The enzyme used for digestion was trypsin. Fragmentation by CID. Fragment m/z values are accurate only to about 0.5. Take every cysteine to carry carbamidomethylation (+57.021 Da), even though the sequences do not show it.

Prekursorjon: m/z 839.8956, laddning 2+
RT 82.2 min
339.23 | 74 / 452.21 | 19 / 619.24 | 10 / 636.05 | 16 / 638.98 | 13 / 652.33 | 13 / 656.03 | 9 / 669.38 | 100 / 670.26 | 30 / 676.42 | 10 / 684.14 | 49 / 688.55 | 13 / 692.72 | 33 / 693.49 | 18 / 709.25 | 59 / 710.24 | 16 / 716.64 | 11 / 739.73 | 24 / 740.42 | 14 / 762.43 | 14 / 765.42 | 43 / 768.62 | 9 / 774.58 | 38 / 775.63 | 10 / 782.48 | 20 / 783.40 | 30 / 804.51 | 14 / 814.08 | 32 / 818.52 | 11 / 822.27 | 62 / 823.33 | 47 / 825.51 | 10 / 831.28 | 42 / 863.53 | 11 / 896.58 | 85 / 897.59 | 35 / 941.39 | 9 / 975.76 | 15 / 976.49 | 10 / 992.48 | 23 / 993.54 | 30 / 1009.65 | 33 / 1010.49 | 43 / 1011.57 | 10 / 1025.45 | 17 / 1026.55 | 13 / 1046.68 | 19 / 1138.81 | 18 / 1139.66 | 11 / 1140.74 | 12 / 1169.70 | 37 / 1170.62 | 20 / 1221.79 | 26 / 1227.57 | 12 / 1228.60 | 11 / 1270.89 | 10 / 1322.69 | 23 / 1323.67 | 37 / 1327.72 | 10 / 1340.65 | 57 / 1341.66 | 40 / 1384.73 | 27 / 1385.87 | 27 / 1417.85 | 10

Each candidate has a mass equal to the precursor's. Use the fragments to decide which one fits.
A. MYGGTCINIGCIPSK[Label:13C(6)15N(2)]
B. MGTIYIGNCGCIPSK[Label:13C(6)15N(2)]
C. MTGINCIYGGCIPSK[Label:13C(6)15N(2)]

A
Count of matched b and y ions: 17 for A, 8 for B and 8 for C.

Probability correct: 0.99
Ions assigned: [(339.23, "y3"), (669.38, "y6"), (782.48, "y7"), (896.58, "y8"), (1009.65, "y9"), (1169.70, "y10"), (636.05, "y11 2+"), (1327.72, "y12"), (1384.73, "y13"), (774.58, "y14 2+"), (783.40, "b7"), (1010.49, "b9"), (1227.57, "b11"), (1340.65, "b12"), (652.33, "b6-H2O"), (992.48, "b9-H2O"), (1322.69, "b12-H2O"), (1323.67, "b12-NH3"), (831.28, "precursor-H2O 2+"), (897.59, "y8 isotope"), (1011.57, "b9 isotope"), (1170.62, "y10 isotope"), (1228.60, "b11 isotope"), (1341.66, "b12 isotope"), (1385.87, "y13 isotope")]